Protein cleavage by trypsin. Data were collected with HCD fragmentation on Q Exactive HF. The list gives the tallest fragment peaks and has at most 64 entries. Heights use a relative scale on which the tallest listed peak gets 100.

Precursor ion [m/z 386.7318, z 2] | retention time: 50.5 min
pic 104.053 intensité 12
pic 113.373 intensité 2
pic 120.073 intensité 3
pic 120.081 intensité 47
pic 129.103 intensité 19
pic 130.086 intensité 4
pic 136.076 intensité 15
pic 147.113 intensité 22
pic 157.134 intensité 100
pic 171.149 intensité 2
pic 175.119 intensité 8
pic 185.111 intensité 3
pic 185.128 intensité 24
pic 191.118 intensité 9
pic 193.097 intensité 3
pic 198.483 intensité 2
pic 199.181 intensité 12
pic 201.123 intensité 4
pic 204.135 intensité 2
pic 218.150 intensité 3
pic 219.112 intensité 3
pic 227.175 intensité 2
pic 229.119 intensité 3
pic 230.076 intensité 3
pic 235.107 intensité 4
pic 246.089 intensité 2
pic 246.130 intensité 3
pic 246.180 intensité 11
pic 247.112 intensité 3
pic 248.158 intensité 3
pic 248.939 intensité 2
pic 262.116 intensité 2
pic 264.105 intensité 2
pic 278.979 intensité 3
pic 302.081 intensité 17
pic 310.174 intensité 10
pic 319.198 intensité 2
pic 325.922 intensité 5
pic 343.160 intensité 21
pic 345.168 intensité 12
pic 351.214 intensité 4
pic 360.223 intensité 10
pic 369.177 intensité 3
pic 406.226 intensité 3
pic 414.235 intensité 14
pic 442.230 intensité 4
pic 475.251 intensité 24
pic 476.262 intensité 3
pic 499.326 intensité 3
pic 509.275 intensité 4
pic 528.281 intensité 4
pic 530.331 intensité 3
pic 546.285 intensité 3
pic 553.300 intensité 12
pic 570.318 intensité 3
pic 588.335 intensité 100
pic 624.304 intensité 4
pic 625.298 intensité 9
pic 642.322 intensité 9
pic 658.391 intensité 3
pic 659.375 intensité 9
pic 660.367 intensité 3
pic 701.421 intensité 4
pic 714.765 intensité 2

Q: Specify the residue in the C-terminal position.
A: It is lysine (K).

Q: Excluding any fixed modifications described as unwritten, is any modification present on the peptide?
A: No, none to report.

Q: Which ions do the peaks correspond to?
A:
147.113,y1
246.180,y2
360.223,y3
475.251,y4
588.335,y5
701.421,y6
351.214,y6^2
185.128,b2
129.103,y1-H2O
130.086,y1-NH3
570.318,y5-H2O
509.275,b5-H2O
157.134,a2
199.181,internal LL-CO
201.123,internal LD-CO
227.175,internal LL
229.119,internal LD
230.076,internal DN
343.160,internal LDN
442.230,internal LDNV

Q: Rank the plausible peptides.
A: ALLDNVK
Confidence: 0.99
Competing matches: -